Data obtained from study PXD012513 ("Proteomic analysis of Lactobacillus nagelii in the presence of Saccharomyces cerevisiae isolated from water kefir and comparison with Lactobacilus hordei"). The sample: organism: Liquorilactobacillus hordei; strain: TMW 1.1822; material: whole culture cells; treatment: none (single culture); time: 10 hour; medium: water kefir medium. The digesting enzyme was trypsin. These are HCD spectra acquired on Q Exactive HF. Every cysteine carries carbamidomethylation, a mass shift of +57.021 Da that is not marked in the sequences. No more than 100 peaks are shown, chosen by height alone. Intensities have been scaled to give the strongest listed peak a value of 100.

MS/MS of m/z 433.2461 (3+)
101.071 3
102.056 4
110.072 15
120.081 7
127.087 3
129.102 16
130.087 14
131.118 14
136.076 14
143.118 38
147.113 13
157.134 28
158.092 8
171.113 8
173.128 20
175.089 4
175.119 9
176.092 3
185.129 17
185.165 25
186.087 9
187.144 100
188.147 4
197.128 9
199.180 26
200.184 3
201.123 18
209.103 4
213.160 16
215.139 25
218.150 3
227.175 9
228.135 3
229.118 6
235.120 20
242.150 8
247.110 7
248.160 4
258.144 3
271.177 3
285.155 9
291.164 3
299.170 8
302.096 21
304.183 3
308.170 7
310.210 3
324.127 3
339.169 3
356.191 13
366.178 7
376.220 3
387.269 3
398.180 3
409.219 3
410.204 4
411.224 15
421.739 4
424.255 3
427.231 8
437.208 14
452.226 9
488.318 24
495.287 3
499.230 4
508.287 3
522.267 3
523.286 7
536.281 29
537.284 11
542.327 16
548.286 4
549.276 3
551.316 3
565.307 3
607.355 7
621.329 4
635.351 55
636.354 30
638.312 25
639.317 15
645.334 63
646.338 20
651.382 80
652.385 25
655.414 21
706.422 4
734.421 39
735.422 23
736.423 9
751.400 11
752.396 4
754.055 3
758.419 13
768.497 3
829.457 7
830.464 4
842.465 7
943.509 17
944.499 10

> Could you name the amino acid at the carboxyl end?
K, lysine.

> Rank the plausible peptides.
#1 IAGINALPHYTK | 99%

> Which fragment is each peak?
- 110.072: H immonium
- 129.102: y1-H2O
- 130.087: y1-NH3
- 136.076: Y immonium
- 147.113: y1
- 157.134: a2
- 185.129: b2
- 242.150: b3
- 248.160: y2
- 285.155: int. GIN
- 299.170: int. INA
- 356.191: int. AGIN
- 398.180: int. PHY
- 411.224: y3
- 499.230: int. PHYT
- 523.286: b6-NH3
- 548.286: y4
- 645.334: y5
- 646.338: y5 isotope
- 758.419: y6
- 829.457: y7
- 830.464: y7 isotope